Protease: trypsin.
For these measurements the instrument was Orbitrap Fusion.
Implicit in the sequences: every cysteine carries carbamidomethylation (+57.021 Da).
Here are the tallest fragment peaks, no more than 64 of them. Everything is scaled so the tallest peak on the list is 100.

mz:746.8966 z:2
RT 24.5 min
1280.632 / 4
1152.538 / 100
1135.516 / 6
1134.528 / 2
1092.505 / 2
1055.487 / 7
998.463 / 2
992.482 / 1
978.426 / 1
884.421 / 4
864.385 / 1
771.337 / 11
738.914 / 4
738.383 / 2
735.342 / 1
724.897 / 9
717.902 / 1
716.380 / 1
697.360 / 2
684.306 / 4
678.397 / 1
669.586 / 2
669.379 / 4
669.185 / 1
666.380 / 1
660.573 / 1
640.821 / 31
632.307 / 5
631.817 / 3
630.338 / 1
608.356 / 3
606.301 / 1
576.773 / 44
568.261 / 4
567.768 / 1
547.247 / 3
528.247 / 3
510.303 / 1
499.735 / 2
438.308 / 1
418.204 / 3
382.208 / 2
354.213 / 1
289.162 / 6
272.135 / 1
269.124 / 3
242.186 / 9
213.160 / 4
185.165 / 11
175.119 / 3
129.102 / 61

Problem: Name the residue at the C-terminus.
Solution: That is arginine (R).

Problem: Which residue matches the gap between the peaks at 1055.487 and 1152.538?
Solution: Difference 97.051, in line with proline (P) (residue mass 97.053).

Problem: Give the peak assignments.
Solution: [(175.119, "y_1+"), (289.162, "y_2+"), (418.204, "y_3+"), (547.247, "y_4+"), (684.306, "y_5+"), (771.337, "y_6+"), (884.421, "y_7+"), (998.463, "y_8+"), (499.735, "y_8++"), (1055.487, "y_9+"), (528.247, "y_9++"), (1152.538, "y_10+"), (576.773, "y_10++"), (1280.632, "y_11+"), (640.821, "y_11++"), (697.360, "y_12++"), (213.160, "b_2+"), (438.308, "b_4+"), (272.135, "y_2-NH3+"), (1134.528, "y_10-H2O+"), (1135.516, "y_10-NH3+"), (567.768, "y_10-H2O++"), (568.261, "y_10-NH3++"), (631.817, "y_11-H2O++"), (632.307, "y_11-NH3++"), (185.165, "a_2+"), (738.383, "precursor-NH3++"), (242.186, "int LK"), (269.124, "int PGN"), (382.208, "int PGNL"), (606.301, "int PGNLSH")]

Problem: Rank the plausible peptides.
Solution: VLKPGNLSHEENR (99%)

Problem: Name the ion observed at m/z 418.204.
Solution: The identity of the m/z 418.204 peak is y_3+: the last 3 residues (ENR), charge 1+.

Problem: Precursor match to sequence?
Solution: With a calculated m/z of 746.8970, the error comes to -0.5 ppm.

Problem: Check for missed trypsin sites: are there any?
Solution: No site was missed.